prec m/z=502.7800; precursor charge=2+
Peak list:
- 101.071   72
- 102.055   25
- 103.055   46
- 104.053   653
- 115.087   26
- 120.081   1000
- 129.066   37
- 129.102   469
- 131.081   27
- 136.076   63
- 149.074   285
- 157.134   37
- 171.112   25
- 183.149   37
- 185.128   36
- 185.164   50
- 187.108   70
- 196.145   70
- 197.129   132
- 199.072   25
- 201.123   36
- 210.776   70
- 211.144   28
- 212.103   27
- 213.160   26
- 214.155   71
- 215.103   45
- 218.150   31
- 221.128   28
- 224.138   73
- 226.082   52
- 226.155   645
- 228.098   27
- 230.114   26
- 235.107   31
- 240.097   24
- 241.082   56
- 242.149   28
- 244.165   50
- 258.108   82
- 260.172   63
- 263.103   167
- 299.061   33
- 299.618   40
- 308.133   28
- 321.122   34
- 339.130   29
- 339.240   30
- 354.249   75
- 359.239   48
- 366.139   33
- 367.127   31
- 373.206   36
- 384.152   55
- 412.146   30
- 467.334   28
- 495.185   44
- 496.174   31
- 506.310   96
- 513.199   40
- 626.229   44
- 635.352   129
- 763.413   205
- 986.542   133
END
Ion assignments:
y2 +AR(+14.02): 260.172
y3 +V: 359.239
y4 +F: 506.310
y5 +E: 635.352
y6 +Q: 763.413
b2 +QL: 242.149
y6-H2O++: 373.206
b2-H2O: 224.138
a1: 101.071
a2: 214.155
imm. E: 102.055
imm. F: 120.081
Interpretation: QLQEFVAR(+14.02), moderate
Observed mass: 1003.545 Da

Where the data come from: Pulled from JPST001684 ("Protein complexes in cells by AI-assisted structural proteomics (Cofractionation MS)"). The material is from Bacillus subtilis subsp. subtilis str. 168. The sample: strain: 168. Enzyme: trypsin. Spectra were acquired on Q Exactive.